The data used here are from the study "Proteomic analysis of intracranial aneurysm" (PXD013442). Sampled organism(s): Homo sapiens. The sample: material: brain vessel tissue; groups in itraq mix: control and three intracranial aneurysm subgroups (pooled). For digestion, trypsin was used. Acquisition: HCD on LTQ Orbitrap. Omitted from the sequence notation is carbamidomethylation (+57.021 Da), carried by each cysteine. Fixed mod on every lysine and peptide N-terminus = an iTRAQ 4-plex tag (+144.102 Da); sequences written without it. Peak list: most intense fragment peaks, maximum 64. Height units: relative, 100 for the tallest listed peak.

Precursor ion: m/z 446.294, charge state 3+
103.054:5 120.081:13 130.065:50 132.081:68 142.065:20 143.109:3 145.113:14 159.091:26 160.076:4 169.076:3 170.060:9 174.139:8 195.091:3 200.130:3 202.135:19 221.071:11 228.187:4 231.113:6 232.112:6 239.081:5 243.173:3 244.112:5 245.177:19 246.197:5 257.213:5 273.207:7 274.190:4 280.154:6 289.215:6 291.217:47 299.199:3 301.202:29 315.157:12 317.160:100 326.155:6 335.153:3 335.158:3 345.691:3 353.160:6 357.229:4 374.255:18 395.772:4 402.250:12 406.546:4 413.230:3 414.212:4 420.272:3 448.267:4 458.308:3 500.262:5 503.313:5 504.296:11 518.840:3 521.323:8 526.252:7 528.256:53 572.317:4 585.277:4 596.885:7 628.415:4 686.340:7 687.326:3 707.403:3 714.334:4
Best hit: GVFVLNKK
ID confidence: 98%
Modified residues: only the fixed ones
Formula: C55[13C]9H109N14[15N]3O13
Calculated monoisotopic mass: 1335.8604 Da
Backbone bonds with an ion: 5 of 7
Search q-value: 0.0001
Order not fixed by the main ion series: L5-K7
Fragment ions:
291.217	y1 +K
395.772	y4^2 +LNK
518.840	y6^2 +FV
202.135	b1 +G
301.202	b2 +V
448.267	b3 +F
274.190	y1-NH3
174.139	a1
273.207	a2
420.272	a3
120.081	immonium F